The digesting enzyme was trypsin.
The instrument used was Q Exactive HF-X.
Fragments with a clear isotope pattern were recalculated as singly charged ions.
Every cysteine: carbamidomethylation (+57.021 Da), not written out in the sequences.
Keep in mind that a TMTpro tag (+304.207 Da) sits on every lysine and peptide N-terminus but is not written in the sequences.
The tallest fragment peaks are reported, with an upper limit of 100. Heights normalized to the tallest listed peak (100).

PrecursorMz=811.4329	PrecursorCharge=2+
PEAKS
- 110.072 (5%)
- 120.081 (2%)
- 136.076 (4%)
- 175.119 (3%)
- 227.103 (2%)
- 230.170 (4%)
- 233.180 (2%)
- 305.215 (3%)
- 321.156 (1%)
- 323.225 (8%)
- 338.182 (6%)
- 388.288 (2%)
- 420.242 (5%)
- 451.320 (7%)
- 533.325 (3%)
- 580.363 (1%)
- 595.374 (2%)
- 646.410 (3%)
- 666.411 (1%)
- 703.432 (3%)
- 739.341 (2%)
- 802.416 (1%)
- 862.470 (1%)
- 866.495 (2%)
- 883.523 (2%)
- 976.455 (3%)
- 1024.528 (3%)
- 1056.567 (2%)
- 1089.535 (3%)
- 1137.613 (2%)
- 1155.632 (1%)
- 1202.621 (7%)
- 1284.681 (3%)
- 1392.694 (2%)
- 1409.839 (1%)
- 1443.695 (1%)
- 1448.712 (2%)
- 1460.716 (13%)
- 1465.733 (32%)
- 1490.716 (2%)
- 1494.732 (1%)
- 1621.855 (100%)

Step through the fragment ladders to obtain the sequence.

The precursor's neutral mass is 1620.851 Da, given m/z 811.4329 and charge 2+.

y series (read from the C-terminus; start 19.018, water plus a proton):
y1 175.119: +156.101 = R
y2 338.182: +163.063 = Y
y(n) 976.455: +638.273 = residues not identified by this step
y(n) 1089.535: +113.080 = L/I
y(n) 1202.621: +113.086 = L/I
Intact peptide (MH+) less the final y ion: 419.24 = D with the terminal +304.21

Series: b; read from: N-terminus; start: a proton (1.007):
b1 420.242: +419.235 = D with the terminal +304.21
b2 533.325: +113.083 = L/I
b3 646.410: +113.085 = L/I
b4 703.432: +57.022 = G
b5 866.495: +163.063 = Y
b6 1056.567: +190.072 = W(+3.99)
b7 1155.632: +99.065 = V
b8 1284.681: +129.049 = E
Last b ion to MH+ minus water: 319.17 = a mass that would fit R + Y

Matched to DIIGYW[Trp->Kynurenin]VEYR, 1620.847 Da calc. Caveat: nothing in these steps tells L from I.

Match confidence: highly likely, 90%
Identified fragments:
immonium Y 136.076
y1 175.119
intact tag 305.215
y2-NH3 321.156
y2 338.182
b1 420.242
b2 533.325
b3 646.410
b4 703.432
y5-NH3 739.341
b5 866.495
y7 976.455
b6 1056.567
y8 1089.535
b7 1155.632
y9 1202.621
b8 1284.681
p 1621.855